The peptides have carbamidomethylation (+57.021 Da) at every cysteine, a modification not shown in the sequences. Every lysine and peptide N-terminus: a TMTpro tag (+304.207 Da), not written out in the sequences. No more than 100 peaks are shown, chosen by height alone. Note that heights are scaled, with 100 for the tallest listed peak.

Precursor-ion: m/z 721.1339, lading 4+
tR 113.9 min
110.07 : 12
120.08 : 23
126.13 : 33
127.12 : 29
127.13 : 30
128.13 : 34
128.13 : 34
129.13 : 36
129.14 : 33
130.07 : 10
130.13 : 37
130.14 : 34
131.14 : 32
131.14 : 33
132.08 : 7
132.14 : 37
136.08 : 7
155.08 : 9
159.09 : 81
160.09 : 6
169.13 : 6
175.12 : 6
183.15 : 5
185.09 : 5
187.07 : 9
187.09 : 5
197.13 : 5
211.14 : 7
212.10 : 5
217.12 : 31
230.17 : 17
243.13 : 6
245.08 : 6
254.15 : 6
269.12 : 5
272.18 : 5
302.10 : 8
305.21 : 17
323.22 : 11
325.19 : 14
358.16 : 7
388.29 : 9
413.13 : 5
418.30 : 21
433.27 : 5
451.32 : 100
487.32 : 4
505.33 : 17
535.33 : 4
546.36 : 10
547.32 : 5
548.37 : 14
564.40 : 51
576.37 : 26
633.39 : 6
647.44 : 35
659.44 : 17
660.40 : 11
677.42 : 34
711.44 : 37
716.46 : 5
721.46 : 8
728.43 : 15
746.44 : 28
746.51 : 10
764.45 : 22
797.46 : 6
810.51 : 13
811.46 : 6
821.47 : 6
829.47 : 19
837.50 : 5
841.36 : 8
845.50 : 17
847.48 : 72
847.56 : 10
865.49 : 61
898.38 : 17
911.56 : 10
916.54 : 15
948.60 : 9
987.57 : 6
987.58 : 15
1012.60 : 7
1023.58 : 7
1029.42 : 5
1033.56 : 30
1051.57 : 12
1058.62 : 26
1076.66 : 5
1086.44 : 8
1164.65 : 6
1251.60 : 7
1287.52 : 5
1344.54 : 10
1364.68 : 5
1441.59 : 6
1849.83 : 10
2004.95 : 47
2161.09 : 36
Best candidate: LSATSTWLEDEGFGATTVM[Oxidation]LK
Probability: 99%
Mods: oxidation on M19; Elemental formula: C116[13C]14H207N25[15N]4O41S; Backbone bonds with an ion: 14 of 20; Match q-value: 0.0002; Protein: Hypoxia up-regulated protein 1 (Hyou1, Q9JKR6); Residues: 775-795; Taxon: Mus musculus; Measured neutral mass: 2880.506 Da
Ion assignments: 120.08 = imm. F, 126.13 = reporter, 127.12 = reporter, 127.13 = reporter, 128.13 = reporter, 128.13 = reporter, 129.13 = reporter, 129.14 = reporter, 130.13 = reporter, 130.14 = reporter, 131.14 = reporter, 131.14 = reporter, 132.14 = reporter, 159.09 = imm. W, 160.09 = imm. W M+1, 187.07 = int. EG, 243.13 = int. LE, 245.08 = int. ED, 302.10 = int. DEG, 305.21 = cleaved tag, 358.16 = int. LED, 418.30 = b1, 451.32 = y1, 487.32 = b2-H2O, 505.33 = b2, 548.37 = a3, 564.40 = y2, 576.37 = b3, 647.44 = y3-CH4SO, 677.42 = b4, 711.44 = y3, 746.44 = b5-H2O, 746.51 = y4-CH4SO, 764.45 = b5, 810.51 = y4, 837.50 = a6, 847.48 = b6-H2O, 847.56 = y5-CH4SO, 865.49 = b6, 911.56 = y5, 948.60 = y6-CH4SO, 1012.60 = y6, 1023.58 = a7, 1033.56 = b7-H2O, 1051.57 = b7, 1076.66 = y8-CH4SO, 1164.65 = b8

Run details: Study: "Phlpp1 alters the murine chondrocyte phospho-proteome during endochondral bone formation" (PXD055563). The sample originates from Mus musculus. Experimental condition: material: chondrocytes; extract: total protein (unenriched); fraction: 07. enzyme=trypsin. Mass spectrometer used: Orbitrap Fusion Lumos.